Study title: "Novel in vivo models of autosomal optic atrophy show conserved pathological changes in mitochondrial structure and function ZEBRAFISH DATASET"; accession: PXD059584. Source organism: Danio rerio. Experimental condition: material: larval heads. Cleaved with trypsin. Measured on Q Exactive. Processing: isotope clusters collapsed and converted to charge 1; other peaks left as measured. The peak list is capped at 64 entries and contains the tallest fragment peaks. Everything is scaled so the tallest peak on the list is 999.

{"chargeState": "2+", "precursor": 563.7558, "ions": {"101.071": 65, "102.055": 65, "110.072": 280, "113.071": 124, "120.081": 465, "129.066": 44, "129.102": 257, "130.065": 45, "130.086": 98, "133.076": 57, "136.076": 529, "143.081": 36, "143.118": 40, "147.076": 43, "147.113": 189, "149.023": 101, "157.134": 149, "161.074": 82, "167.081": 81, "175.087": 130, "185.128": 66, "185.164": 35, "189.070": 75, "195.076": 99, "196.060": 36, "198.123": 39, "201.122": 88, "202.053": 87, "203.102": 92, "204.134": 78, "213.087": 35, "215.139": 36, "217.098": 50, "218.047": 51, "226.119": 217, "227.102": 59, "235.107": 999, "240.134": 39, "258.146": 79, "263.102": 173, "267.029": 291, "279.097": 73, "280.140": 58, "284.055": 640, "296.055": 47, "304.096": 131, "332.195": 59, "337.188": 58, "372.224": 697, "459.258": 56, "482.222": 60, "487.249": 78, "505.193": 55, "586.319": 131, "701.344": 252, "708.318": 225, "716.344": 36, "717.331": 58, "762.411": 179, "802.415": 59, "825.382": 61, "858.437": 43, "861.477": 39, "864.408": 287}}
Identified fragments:
147.113	y1
372.224	y3
487.249	y4
586.319	y5
701.344	y6
864.408	y7
263.102	b2
129.102	y1-H2O
130.086	y1-NH3
258.146	y2-NH3
235.107	a2
198.123	PQ-CO internal
213.087	DP internal
226.119	PQ internal
279.097	YD internal
101.071	Imm-Q
120.081	Imm-F
136.076	Imm-Y
Interpretation: DFYDVDPQK
Conf.: confident, 99%
Runners-up: none close
PTMs: none
Formula: C51H71N11O18
Cleavages seen: 6 of 8
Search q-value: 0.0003
Species: Danio rerio
Precursor neutral mass: 1125.497 Da